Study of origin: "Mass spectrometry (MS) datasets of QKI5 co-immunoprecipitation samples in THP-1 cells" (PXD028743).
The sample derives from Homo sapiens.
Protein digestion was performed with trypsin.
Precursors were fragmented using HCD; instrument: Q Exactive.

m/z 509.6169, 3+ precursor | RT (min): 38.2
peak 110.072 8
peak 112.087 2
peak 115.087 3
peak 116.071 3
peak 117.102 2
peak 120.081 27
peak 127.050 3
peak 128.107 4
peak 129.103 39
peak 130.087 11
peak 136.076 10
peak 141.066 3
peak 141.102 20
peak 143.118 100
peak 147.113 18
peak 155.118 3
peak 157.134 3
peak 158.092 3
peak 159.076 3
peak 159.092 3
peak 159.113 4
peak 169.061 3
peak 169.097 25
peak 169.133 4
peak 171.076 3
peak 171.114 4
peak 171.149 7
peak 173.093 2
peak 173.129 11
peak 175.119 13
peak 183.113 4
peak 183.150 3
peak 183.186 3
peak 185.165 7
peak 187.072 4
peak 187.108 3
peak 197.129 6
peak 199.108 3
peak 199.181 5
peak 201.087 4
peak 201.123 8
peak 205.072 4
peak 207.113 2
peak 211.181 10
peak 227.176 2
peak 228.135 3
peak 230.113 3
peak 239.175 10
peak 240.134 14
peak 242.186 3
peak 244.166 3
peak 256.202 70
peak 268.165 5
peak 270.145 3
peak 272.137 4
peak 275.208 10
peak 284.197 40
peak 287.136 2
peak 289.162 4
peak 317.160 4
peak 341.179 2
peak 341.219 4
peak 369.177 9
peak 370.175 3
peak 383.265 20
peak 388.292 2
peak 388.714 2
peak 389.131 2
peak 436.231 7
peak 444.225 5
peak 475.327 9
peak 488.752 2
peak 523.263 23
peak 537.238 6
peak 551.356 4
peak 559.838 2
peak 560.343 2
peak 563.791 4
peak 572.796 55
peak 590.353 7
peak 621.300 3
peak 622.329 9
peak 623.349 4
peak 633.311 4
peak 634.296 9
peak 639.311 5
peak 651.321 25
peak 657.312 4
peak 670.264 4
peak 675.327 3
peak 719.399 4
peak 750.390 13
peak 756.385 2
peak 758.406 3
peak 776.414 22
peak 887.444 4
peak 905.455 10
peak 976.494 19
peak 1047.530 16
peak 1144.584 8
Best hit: [+57.0215]-LLVPAAEGEDSLKK
Match probability: 0.85
Alternative assignments: none found
Elemental formula: C67H115N17O23 | Calculated mass: 1525.8352 Da | Mass error: -4.1 ppm | Bond coverage: 13 of 13 | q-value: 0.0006 | From protein: KH domain-containing RNA-binding protein QKI (QKI, Q96PU8) | Species: Homo sapiens | Measured neutral mass: 1525.829 Da | Order not fixed by the main ion series: none
Peaks accounted for: y1-18 (129.103), y1-17 (130.087), int. PA-28 (141.102), a1 (143.118), y1 (147.113), int. EG-28 (159.076), int. EG-18 (169.061), int. PA (169.097), int. VP-28 (169.133), b1 (171.114), int. AE-28 (173.093), int. SL-28 (173.129), int. SL-18 (183.113), int. EG (187.072), int. VP (197.129), int. AE (201.087), int. SL (201.123), int. PAA (240.134), int. LK (242.186), a2 (256.202), int. VPA (268.165), y2 (275.208), b2 (284.197), int. PAAE (369.177), b3 (383.265), y3 (388.292), y7^2 (388.714), int. GEDS (389.131), y8-18^2 (444.225), y4 (475.327), y9^2 (488.752), b5 (551.356), y11-18^2 (563.791), y11^2 (572.796), y5 (590.353), y12^2 (622.329), y6 (719.399), y7-18 (758.406), y7 (776.414), y8-18 (887.444), y8 (905.455), y9 (976.494), y10 (1047.530), y11 (1144.584)